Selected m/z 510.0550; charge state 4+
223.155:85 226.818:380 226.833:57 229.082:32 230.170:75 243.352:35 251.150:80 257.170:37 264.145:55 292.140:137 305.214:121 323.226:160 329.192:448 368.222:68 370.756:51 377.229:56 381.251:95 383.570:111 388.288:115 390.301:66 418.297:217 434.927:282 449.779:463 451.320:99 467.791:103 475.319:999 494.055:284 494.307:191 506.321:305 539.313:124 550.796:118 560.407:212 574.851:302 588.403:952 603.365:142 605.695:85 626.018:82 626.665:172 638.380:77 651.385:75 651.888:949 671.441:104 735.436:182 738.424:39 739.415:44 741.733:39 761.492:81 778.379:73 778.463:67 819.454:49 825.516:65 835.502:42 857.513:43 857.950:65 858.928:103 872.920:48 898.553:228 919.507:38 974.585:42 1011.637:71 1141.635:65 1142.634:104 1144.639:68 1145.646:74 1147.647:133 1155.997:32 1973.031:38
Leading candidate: (+304.21)-IGIM(+15.99)PGHIHK(+304.21)PGR (99%)
Modified residues: a TMTpro tag on the N-terminus, oxidation on M4 and a TMTpro tag on K10
Molecular formula: C79[13C]14H155N23[15N]4O21S
Error: -2.6 ppm
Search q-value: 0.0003
Protein: Succinate--CoA ligase [ADP-forming] subunit alpha (sucD, Q6MGW0)
Organism: Bdellovibrio bacteriovorus
Neutral mass: 2036.191 Da
Order not fixed by the main ion series: P11-R13
Identified fragments:
y3+: 329.192
y4+: 761.492
y4++: 381.251
y5+: 898.553
y5++: 449.779
y6+: 1011.637
y6++: 506.321
y7++: 574.851
y7+++: 383.570
y8++: 603.365
y9++: 651.888
y9+++: 434.927
b1+: 418.297
b2+: 475.319
b3+: 588.403
b4+: 735.436
b4-CH4SO+: 671.441
b6-CH4SO+: 825.516
a1+: 390.301
a3+: 560.407
precursor-CH4SO++++: 494.055
internal HI-CO: 223.155
internal HI: 251.150
internal PGH: 292.140
internal PGHIHK(+304.21): 974.585
cleaved tag: 305.214
precursor-CH4SO++++ isotope: 494.307

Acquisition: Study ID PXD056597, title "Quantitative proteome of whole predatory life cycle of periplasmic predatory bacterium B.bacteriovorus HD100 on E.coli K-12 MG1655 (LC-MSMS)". The sample derives from Bdellovibrio bacteriovorus HD100. Conditions of this sample: strain: HD100 and K-12 MG1655; material: cell pellet; genotype: wild type; medium: Ca/HEPES buffer. For digestion, trypsin was used. The mass spectrometer was Orbitrap Fusion Lumos.